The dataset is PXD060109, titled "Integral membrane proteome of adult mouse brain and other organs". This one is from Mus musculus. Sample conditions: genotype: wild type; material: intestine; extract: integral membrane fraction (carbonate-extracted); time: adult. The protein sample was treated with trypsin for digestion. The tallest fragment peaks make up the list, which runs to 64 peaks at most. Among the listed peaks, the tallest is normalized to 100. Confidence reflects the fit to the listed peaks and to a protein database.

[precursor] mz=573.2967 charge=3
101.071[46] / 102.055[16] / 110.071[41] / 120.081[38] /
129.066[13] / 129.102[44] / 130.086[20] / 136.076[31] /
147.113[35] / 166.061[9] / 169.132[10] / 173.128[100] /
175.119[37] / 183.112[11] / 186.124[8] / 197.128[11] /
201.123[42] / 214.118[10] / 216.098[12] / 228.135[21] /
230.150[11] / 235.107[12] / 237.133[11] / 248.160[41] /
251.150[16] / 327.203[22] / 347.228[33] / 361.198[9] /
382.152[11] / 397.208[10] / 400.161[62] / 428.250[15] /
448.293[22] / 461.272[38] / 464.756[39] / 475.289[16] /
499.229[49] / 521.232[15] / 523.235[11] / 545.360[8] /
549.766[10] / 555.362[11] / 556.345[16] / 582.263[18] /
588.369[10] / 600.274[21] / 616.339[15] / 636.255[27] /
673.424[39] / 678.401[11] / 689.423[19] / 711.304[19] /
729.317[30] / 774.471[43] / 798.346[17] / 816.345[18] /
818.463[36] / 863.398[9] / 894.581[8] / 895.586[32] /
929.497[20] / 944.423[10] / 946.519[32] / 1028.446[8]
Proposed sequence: DFHVTESQTVLNVTK
Est. probability: 0.99
Could also be: none close
Modifications: none
Formula: C75H120N20O26
Calculated monoisotopic mass: 1716.8683 Da
Mass error: +0.0 ppm
Intensity explained: 66%
Backbone bonds with an ion: 11 of 14
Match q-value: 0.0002
Measured neutral mass: 1716.868 Da
Order taken from the database: D1-H3, V10-L11
Assigned peaks:
int(VT-CO) 173.128
b3 400.161
b4 499.229
imm. Q 101.071
y1-H2O 129.102
y7 774.471
int(VT) 201.123
y2 248.160
imm. H 110.071
y6 673.424
y4 461.272
imm. F 120.081
y1 147.113
y3 347.228
b6 729.317
int(VLN) 327.203
b5 600.274
int(LN) 228.135
y1-NH3 130.086
b6-H2O 711.304
b7 816.345
b5-H2O 582.263
b7-H2O 798.346
imm. E 102.055
y5-H2O 556.345
int(TVLN) 428.250
int(SQ) 216.098
a2 235.107
int(HV) 237.133
b9(2+) 523.235
b3-H2O 382.152
int(VT-H2O) 183.112
y2-H2O 230.150
int(NV) 214.118
int(NV-CO) 186.124